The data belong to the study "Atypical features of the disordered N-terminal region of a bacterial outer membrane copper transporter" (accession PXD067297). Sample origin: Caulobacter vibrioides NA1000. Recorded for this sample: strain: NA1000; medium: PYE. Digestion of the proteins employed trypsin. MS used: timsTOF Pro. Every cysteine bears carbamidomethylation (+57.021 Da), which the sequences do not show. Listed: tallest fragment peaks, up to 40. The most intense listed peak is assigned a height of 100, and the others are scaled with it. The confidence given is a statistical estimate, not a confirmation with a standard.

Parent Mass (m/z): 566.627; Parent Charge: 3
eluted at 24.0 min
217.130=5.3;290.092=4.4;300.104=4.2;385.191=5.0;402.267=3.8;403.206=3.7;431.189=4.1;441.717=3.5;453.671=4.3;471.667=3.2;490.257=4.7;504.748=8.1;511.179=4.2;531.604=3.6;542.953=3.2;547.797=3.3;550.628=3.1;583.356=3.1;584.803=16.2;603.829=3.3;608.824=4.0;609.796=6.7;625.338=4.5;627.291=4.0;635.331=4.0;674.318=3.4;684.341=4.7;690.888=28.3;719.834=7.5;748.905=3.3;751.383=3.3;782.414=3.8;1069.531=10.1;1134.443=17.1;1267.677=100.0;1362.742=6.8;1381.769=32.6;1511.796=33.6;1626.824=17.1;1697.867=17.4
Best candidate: ADMIVVDRDGHSAALK (very strong)
PTMs: none
Formula: C71H120N22O24S
Matched intensity: 59%
Bond coverage: 8 of 15
Protein match: 1-acyl-sn-glycerol-3-phosphate acyltransferase (CCNA_02302, A0A0H3CA30)
Location: 114-129
Taxon: Caulobacter vibrioides
Precursor neutral mass: 1696.859 Da
Annotation: 300.104 b(3)-H2O, 402.267 y(4), 431.189 b(4), 441.717 b(8)-H2O²⁺, 584.803 y(11)²⁺, 625.338 y(12)-H2O²⁺, 690.888 y(13)²⁺, 719.834 b(14)²⁺, 1069.531 y(10), 1267.677 y(12), 1362.742 y(13)-H2O, 1511.796 y(14), 1626.824 y(15)